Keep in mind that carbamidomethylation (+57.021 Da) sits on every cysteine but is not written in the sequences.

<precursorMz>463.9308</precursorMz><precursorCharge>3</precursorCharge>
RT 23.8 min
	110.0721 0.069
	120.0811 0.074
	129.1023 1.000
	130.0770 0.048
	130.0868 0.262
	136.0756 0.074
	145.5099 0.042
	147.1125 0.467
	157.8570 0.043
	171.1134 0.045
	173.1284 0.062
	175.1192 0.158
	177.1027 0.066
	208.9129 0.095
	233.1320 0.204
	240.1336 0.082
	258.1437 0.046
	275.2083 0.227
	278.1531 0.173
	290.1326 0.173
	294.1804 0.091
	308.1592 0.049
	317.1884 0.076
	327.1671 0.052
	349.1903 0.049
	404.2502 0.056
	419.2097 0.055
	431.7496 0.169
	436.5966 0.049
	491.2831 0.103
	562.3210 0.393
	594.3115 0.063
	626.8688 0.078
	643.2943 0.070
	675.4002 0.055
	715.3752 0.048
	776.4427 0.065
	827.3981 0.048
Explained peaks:
129.1023: y1-H2O
147.1125: y1
562.3210: y5
130.0868: y1-NH3
275.2083: y2
233.1320: a2
491.2831: y4
776.4427: y7
404.2502: y3
675.4002: y6
327.1671: internal PQT
349.1903: b6-H2O++
715.3752: b6
Peptide: M[+15.9949]IKPQTLASEKK
Confidence: firm, 99%
Mods: oxidation on M1
Molecular formula: C60H108N16O19S
Theoretical neutral mass: 1388.7697 Da
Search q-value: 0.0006
Species: Homo sapiens
Observed mass: 1388.771 Da
Residues whose order the peaks leave open: M1-Q5

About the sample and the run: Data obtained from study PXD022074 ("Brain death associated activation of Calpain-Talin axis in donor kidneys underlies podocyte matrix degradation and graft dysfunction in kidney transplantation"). In terms of species, the sample is from Homo sapiens. Sample conditions: run type: fraction series; material: kidney cortex biopsy, pooled; fraction: gel slice 20. Proteolytic enzyme: trypsin. Mass spectrometer: Q Exactive HF.